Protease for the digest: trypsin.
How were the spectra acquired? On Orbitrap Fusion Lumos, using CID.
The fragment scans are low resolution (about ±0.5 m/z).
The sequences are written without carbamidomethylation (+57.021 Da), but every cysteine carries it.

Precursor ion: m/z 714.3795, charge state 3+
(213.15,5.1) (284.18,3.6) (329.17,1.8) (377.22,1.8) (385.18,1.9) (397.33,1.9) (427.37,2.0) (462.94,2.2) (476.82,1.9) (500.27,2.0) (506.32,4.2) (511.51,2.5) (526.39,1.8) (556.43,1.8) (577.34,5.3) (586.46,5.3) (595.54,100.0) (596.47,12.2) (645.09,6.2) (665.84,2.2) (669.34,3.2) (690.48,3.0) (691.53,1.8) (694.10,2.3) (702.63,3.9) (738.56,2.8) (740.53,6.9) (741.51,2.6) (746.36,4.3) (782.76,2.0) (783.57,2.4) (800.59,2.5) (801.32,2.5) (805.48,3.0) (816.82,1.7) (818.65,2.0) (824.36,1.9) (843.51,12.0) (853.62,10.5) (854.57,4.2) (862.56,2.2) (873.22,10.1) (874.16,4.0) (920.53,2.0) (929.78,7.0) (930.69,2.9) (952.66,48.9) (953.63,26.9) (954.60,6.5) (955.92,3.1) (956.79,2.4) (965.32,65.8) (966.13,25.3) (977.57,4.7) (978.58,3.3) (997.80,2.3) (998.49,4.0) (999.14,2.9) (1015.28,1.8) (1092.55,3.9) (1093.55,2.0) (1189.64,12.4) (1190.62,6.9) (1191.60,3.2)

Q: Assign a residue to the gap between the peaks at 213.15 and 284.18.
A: The separation is 71.03, consistent with alanine (A) at residue mass 71.04.

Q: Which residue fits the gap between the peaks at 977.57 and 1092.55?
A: The distance between the peaks is 114.98, which fits the residue mass of aspartate (D), 115.03.

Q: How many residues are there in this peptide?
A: Residue count: 20.

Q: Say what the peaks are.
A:
506.32	y4
577.34	y5 +A
690.48	y6 +L
805.48	y7 +D
920.53	y8 +D
977.57	y9 +G
1092.55	y10 +D
1189.64	y11 +P
595.54	y11^2
645.09	y12^2 +V
702.63	y13^2 +D
873.22	y16^2 +NKV
929.78	y17^2 +L
965.32	y18^2 +A
213.15	b2 +LV
284.18	b3 +A
397.33	b4 +L
511.51	b5 +N
738.56	b7 +KV
853.62	b8 +D
427.37	b8^2
952.66	b9 +V
818.65	b16^2
854.57	b8 M+1
953.63	b9 M+1
978.58	y9 M+1
1093.55	y10 M+1
1190.62	y11 M+1

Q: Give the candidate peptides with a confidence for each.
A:
1) LVALNKVDVPDGDDLAEMVK: 99%

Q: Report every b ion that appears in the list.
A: b2, b3, b4, b5, b7, b8, b9 and b16.

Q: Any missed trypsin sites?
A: Yes, 1: after K6.

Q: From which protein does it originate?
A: GTPase Obg (obgE, U1GG56), residues 281 to 300 (shared; other genes: 1).

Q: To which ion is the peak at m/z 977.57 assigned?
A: That peak, m/z 977.57, is y9: the last 9 residues (GDDLAEMVK), charge 1+.